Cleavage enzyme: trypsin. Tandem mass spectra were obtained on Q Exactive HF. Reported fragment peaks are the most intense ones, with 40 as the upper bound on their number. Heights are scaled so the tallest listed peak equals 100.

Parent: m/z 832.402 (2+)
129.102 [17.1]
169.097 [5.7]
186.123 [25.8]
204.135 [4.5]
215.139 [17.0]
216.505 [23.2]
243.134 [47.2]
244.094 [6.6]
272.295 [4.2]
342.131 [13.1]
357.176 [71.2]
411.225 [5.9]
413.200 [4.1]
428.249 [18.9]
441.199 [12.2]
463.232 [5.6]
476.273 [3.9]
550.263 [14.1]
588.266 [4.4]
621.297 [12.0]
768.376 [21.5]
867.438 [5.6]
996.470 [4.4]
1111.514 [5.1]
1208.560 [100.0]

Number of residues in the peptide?
It contains 16 residues.

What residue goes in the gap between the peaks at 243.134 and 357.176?
The spacing comes out at 114.042. That corresponds to asparagine (N), residue mass 114.043.

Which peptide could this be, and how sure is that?
LENVPDEVFASGAMGK (prob. 99%)

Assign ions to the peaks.
1208.56 [y12] | 357.18 [b3] | 243.13 [b2] | 186.12 [y2-H2O] | 768.38 [y8] | 129.10 [y1-H2O] | 215.14 [a2] | 550.26 [y6] | 342.13 [int. PDE] | 441.20 [int. VPDE] | 621.30 [y7] | 244.09 [int. EN] | 867.44 [y9] | 463.23 [y5] | 1111.51 [y11] | 204.14 [y2] | 996.47 [y10] | 588.27 [int. PDEVF]

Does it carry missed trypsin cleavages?
No site was missed.

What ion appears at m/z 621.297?
m/z 621.297 is identified as y7, representing the last 7 residues (ASGAMGK), charge 1+.

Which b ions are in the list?
b2 and b3.

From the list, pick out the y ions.
y2, y5, y6, y7, y8, y9, y10, y11 and y12.